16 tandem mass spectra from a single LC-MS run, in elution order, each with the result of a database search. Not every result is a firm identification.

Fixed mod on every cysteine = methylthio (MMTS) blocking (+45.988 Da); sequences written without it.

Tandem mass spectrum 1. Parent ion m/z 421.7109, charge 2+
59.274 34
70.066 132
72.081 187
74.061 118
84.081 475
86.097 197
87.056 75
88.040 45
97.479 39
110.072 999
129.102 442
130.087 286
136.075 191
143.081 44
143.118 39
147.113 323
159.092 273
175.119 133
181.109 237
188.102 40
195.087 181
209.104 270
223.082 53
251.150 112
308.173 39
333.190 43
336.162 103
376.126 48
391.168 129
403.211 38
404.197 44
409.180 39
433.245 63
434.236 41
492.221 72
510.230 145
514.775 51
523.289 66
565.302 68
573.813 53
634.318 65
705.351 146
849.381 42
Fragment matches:
mz,ion
147.113,y_1
333.190,y_2
434.236,y_3
634.318,y_5
705.351,y_6
209.104,b_2
409.180,b_4
510.230,b_5
129.102,y_1-H2O
130.087,y_1-NH3
391.168,b_4-H2O
492.221,b_5-H2O
181.109,a_2
143.081,internal AA
74.061,imm. T
84.081,imm. K-NH3
110.072,imm. H
159.092,imm. W
Rank 1: HAAETWK
Confidence: 0.99
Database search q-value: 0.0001
Protein: V-type proton ATPase subunit a, Golgi isoform (STV1, P37296)

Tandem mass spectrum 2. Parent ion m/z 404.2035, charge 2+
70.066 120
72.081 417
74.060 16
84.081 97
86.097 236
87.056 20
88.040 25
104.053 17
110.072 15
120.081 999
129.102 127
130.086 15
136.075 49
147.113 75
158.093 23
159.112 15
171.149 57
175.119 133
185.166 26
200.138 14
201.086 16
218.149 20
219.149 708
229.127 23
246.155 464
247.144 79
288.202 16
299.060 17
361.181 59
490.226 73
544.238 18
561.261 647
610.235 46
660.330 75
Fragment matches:
mz,ion
175.119,y_1
246.155,y_2
361.181,y_3
490.226,y_4
561.261,y_5
660.330,y_6
247.144,b_2
158.093,y_1-NH3
229.127,y_2-NH3
544.238,b_5-H2O
219.149,a_2
201.086,internal AE
72.081,imm. V
88.040,imm. D
120.081,imm. F
Rank 1: FVAEDAR
Confidence: 0.99
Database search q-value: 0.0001
Protein: Protein EFR3 (EFR3, Q03653)

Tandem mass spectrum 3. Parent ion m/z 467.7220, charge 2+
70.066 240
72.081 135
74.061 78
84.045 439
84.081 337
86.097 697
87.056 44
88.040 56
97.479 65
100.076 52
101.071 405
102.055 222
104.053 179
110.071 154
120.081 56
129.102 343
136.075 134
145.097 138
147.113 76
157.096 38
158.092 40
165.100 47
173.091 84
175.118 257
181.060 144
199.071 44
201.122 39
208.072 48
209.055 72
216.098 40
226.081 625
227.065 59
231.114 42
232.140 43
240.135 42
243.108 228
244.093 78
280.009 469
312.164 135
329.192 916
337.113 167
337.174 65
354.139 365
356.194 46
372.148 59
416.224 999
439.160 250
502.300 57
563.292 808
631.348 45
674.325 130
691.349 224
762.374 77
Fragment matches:
mz,ion
175.118,y_1
232.140,y_2
329.192,y_3
416.224,y_4
563.292,y_5
691.349,y_6
244.093,b_2
372.148,b_3
158.092,y_1-NH3
312.164,y_3-NH3
674.325,y_6-NH3
337.174,y_6-H2O 2+
226.081,b_2-H2O
227.065,b_2-NH3
354.139,b_3-H2O
102.055,a_1
216.098,a_2
243.108,internal NQ
70.066,imm. P
84.045,imm. E-H2O
87.056,imm. N
101.071,imm. Q
120.081,imm. F
Rank 1: ENQFSPGR
Confidence: 0.99
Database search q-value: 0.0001
Protein: ER membrane protein complex subunit 1 (EMC1, P25574)

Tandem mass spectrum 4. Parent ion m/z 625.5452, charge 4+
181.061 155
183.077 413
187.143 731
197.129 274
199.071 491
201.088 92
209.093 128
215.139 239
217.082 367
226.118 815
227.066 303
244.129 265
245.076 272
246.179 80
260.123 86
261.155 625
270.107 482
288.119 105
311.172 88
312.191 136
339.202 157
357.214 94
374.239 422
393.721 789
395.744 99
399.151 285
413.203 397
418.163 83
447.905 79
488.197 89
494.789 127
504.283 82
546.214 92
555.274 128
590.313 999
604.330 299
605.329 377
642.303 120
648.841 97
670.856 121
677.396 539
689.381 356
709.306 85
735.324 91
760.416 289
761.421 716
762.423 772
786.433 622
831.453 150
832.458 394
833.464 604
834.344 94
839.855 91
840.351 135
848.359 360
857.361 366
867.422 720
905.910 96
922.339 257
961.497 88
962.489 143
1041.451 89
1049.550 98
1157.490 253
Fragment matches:
mz,ion
261.155,y_2
374.239,y_3
590.313,y_5
689.381,y_6
786.433,y_7
393.721,y_7 2+
670.856,y_11 2+
245.076,b_2
857.361,b_15 2+
709.306,b_19 3+
244.129,y_2-NH3
357.214,y_3-NH3
227.066,b_2-H2O
848.359,b_15-H2O 2+
217.082,a_2
288.119,a_3
413.203,internal PVTD
555.274,internal NRFH
Rank 1: EDANKDGNAEDNRFHPVTDINK
Confidence: 0.90
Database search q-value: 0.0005

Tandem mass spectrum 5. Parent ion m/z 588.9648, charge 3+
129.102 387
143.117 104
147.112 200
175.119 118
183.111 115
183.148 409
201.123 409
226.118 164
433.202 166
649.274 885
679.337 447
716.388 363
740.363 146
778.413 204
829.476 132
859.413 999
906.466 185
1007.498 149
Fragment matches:
mz,ion
175.119,y_1
433.202,y_3
649.274,y_5
859.413,y_7
679.337,b_6
778.413,b_7
906.466,b_8
226.118,internal QP
Rank 1: ILHGEEVQPITDEER
Confidence: 0.90
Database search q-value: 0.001
Protein: Nuclear protein STH1/NPS1 (STH1, P32597)

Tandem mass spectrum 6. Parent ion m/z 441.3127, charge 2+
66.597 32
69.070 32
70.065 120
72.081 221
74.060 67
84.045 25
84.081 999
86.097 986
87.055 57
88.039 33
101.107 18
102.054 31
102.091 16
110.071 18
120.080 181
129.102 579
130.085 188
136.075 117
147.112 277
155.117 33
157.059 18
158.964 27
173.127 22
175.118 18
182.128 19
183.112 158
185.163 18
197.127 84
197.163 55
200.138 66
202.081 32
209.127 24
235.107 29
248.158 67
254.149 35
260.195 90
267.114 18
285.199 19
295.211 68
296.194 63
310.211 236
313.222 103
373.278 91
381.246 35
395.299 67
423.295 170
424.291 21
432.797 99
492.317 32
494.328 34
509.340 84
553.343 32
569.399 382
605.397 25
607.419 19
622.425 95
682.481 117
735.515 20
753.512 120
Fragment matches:
mz,ion
147.112,y_1
260.195,y_2
373.278,y_3
569.399,y_5
285.199,y_5 2+
682.481,y_6
753.512,y_7
200.138,b_2
313.222,b_3
509.340,b_5
622.425,b_6
735.515,b_7
129.102,y_1-H2O
130.085,y_1-NH3
182.128,b_2-H2O
183.112,b_2-NH3
295.211,b_3-H2O
296.194,b_3-NH3
197.127,b_4-NH3 2+
492.317,b_5-NH3
605.397,b_6-NH3
101.107,a_1
432.797,precursor-NH3 2+
310.211,internal IPV
381.246,internal AIPV
423.295,internal IPVL
70.065,imm. P
72.081,imm. V
84.081,imm. K-NH3
86.097,imm. L/I
Rank 1: KAIPVLIK
Confidence: 0.99
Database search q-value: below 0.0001
Protein: ADP-ribosylation factor guanine nucleotide-exchange factor SEC7 (SEC7, P11075)

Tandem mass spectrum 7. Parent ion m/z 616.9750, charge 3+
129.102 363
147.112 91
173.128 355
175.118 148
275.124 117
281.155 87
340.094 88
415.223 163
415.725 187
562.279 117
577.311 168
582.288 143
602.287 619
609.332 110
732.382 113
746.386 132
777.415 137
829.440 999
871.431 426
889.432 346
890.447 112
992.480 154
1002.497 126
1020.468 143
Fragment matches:
mz,ion
147.112,y_1
562.279,y_5
732.382,y_7
829.440,y_8
415.223,y_8 2+
602.287,b_5
889.432,b_8
1020.468,b_9
129.102,y_1-H2O
871.431,b_8-H2O
992.480,a_9
582.288,internal PGINEA
Rank 1: TRTDQISSMPGINEATK
Confidence: 0.90
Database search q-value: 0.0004
Protein: Tricalbin-2 (TCB2, P48231)

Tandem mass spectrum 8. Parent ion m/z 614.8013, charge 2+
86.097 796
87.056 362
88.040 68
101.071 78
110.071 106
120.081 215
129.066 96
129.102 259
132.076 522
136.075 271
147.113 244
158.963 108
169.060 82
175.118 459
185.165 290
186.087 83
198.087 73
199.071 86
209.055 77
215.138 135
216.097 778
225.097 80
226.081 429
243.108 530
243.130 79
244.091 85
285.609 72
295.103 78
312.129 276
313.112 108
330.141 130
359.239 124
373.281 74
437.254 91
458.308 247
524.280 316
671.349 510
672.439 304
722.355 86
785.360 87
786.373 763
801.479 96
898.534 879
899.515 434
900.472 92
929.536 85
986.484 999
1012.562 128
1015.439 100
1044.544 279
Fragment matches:
mz,ion
175.118,y_1
437.254,y_3
524.280,y_4
671.349,y_5
786.373,y_6
986.484,y_8
243.108,b_2
330.141,b_3
225.097,b_2-H2O
226.081,b_2-NH3
312.129,b_3-H2O
313.112,b_3-NH3
87.056,a_1
198.087,internal QS-H2O
216.097,internal QS
86.097,imm. L/I
88.040,imm. D
101.071,imm. Q
120.081,imm. F
136.075,imm. Y
Rank 1: NQSIDFSYVR
Confidence: 0.99
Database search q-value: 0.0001
Protein: Uncharacterized protein IRC8 (IRC8, P47046)

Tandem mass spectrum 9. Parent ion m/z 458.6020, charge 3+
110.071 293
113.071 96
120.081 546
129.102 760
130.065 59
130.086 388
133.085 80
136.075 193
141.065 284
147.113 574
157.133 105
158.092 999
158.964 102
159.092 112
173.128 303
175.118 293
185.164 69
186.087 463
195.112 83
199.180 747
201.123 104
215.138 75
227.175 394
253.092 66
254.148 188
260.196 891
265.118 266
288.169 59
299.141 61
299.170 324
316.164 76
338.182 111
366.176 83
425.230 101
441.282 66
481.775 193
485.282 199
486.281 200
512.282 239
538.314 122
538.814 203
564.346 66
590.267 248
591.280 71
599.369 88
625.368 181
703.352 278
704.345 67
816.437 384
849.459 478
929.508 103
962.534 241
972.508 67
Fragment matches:
mz,ion
147.113,y_1
260.196,y_2
512.282,y_4
625.368,y_5
849.459,y_7
425.230,y_7 2+
962.534,y_8
481.775,y_8 2+
538.314,y_9 2+
186.087,b_2
299.170,b_3
129.102,y_1-H2O
130.086,y_1-NH3
158.092,a_2
173.128,internal IS-CO
199.180,internal LL-CO
201.123,internal IS
227.175,internal LL
253.092,internal HD
338.182,internal ISH
366.176,internal LHD
110.071,imm. H
Rank 1: NALLISHLHDLK
Confidence: 0.99
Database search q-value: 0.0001
Protein: Cell division control protein 11 (CDC11, P32458)

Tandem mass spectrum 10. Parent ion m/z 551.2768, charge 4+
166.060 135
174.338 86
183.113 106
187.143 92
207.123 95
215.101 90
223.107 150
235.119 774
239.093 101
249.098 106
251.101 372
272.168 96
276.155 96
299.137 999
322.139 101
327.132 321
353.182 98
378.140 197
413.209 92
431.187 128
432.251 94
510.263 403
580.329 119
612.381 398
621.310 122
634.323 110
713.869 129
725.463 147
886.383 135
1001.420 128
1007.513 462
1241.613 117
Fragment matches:
mz,ion
276.155,y_2
413.209,y_3
510.263,y_4
1007.513,y_9
1241.613,y_11
621.310,y_11 2+
327.132,b_2
299.137,a_2
322.139,internal SYA
Rank 1: YYVTSYALPHPTEGIPHEK
Confidence: 0.90
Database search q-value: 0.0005
Protein: Transcriptional regulatory protein SIN3 (SIN3, P22579)

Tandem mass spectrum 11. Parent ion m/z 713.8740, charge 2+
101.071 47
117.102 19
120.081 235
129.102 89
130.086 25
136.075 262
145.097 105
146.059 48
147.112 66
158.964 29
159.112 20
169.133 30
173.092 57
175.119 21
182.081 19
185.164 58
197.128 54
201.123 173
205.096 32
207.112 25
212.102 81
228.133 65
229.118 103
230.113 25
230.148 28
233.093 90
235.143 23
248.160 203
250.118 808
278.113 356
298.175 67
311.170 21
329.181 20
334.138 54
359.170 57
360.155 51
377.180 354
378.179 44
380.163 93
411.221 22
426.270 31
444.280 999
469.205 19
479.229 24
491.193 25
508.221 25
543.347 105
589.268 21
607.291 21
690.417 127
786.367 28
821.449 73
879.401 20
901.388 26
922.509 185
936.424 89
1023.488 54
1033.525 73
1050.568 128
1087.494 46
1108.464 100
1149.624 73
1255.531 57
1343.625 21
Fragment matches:
mz,ion
147.112,y_1
248.160,y_2
444.280,y_4
543.347,y_5
690.417,y_6
821.449,y_7
922.509,y_8
1050.568,y_9
1149.624,y_10
278.113,b_2
377.180,b_3
129.102,y_1-H2O
130.086,y_1-NH3
230.148,y_2-H2O
426.270,y_4-H2O
1033.525,y_9-NH3
359.170,b_3-H2O
360.155,b_3-NH3
589.268,b_5-NH3
250.118,a_2
169.133,internal VP-CO
197.128,internal VP
201.123,internal VT
212.102,internal QT-H2O
228.133,internal VQ
230.113,internal QT
233.093,internal TM
298.175,internal PVT
311.170,internal VQT-H2O
329.181,internal VQT
380.163,internal TMF
479.229,internal TMFV
508.221,internal QTMF
101.071,imm. Q
120.081,imm. F
136.075,imm. Y
Rank 1: NYVQTMFVPVTK
Confidence: 0.99
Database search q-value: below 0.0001
Protein: ERAD-associated E3 ubiquitin-protein ligase DOA10 (SSM4, P40318)

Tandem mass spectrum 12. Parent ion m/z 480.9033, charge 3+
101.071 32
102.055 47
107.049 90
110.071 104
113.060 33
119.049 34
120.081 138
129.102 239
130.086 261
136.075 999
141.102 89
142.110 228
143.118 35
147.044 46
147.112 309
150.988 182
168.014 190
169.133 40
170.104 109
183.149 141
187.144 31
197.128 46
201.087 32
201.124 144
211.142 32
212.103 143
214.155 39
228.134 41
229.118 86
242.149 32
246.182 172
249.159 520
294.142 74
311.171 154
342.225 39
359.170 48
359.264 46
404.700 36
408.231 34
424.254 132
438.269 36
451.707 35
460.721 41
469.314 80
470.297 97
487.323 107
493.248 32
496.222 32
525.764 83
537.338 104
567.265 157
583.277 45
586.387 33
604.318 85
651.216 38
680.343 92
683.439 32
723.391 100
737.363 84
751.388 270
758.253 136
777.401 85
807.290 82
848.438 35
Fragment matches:
mz,ion
147.112,y_1
228.134,b_2
129.102,y_1-H2O
130.086,y_1-NH3
777.401,y_7-H2O
101.071,imm. Q
136.075,imm. Y
Rank 1: NILGVCVSGQNYK
Confidence: 0.60
Other possibilities: none of these, 0.40

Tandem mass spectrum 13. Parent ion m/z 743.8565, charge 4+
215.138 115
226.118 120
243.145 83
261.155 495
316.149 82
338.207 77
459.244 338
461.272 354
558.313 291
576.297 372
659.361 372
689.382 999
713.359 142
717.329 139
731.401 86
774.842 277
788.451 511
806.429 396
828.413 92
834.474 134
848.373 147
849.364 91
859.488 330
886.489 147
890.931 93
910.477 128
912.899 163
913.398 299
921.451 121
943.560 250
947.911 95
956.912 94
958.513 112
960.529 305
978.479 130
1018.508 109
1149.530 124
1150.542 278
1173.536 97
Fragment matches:
mz,ion
261.155,y_2
461.272,y_4
576.297,y_5
689.382,y_6
788.451,y_7
859.488,y_8
960.529,y_9
215.138,b_2
1018.508,b_8
717.329,b_11 2+
774.842,b_12 2+
848.373,b_13 2+
912.899,b_14 2+
243.145,y_2-H2O
316.149,internal LDS
913.398,b_14 2+ isotope
Rank 1: TLYHNLEFHYDDFESTTAVLDSINK
Confidence: 0.99
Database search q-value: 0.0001
Protein: Ornithine decarboxylase (SPE1, P08432)

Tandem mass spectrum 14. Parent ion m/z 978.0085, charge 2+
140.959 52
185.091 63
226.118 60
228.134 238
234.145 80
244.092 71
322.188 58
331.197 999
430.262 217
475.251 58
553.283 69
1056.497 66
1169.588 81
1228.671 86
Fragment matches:
mz,ion
234.145,y_2
331.197,y_3
430.262,y_4
1228.671,y_11
228.134,b_2
185.091,internal PS
244.092,internal NE
Rank 1: INEPSWNETIEVLVPSK
Confidence: 0.90
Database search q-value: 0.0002
Protein: Tricalbin-3 (TCB3, Q03640)

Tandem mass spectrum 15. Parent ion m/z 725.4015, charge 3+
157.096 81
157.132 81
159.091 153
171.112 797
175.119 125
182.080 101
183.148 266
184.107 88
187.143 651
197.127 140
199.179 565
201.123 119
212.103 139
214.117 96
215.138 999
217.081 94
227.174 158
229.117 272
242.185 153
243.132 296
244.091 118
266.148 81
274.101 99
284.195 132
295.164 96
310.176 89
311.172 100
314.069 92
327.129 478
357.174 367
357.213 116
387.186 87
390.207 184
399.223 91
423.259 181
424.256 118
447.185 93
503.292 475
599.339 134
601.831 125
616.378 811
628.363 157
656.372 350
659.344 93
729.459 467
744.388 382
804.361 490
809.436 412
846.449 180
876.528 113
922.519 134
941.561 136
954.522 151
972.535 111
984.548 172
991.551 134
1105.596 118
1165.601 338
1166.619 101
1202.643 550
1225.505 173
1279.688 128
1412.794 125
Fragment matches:
mz,ion
175.119,y_1
390.207,y_3
503.292,y_4
616.378,y_5
729.459,y_6
876.528,y_7
991.551,y_8
1105.596,y_9
1202.643,y_10
601.831,y_10 2+
1412.794,y_12
243.132,b_2
599.339,b_5
972.535,b_8
744.388,b_6-H2O
954.522,b_8-H2O
1166.619,b_10-NH3
215.138,a_2
327.129,internal PND
357.213,internal IDK
Rank 1: EIIDKYPIPNDFILLSQR
Confidence: 0.99
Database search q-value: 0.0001
Protein: Oleate-activated transcription factor 1 (OAF1, P39720)

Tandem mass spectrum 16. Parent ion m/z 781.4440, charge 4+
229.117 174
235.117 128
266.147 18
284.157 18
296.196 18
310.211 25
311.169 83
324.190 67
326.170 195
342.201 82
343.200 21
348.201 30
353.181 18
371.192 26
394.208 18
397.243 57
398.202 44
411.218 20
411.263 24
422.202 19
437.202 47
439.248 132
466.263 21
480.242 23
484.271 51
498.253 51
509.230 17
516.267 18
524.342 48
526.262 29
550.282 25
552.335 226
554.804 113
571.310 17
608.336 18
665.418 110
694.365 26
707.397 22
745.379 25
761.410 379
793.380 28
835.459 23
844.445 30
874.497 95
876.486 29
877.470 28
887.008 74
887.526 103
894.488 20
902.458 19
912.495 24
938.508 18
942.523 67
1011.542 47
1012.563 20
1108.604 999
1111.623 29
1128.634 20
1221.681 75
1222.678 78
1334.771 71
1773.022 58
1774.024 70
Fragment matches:
mz,ion
761.410,y_7
874.497,y_8
1011.542,y_9
1108.604,y_10
554.804,y_10 2+
1221.681,y_11
1334.771,y_12
1773.022,y_16
887.008,y_16 2+
229.117,b_2
342.201,b_3
516.267,b_5
912.495,b_9
1222.678,b_12
942.523,y_17-NH3 2+
324.190,b_3-H2O
411.218,b_4-H2O
498.253,b_5-H2O
694.365,b_7-H2O
894.488,b_9-H2O
235.117,internal PH
266.147,internal SPV-H2O
284.157,internal SPV
310.211,internal PVL
311.169,internal PNV
326.170,internal PLD
348.201,internal IPH
371.192,internal SSPV
397.243,internal SPVL
398.202,internal SPNV
552.335,internal PLDIL
608.336,internal PVLSPN
665.418,internal PLDILI
1774.024,y_16 isotope
Rank 1: EVLSSPVLSPNVQPLDILIPHLPSTSLTR
Confidence: 0.90
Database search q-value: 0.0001
Protein: Arrestin-related trafficking adapter 3 (ALY2, P47029)

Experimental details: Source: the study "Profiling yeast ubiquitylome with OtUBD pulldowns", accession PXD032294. The sample material stems from Saccharomyces cerevisiae. Conditions of this sample: material: whole cell lysate, affinity pulldown eluate; medium: YPD; time: mid-exponential phase. Digestion was done with trypsin. Instrument for these spectra: Q Exactive.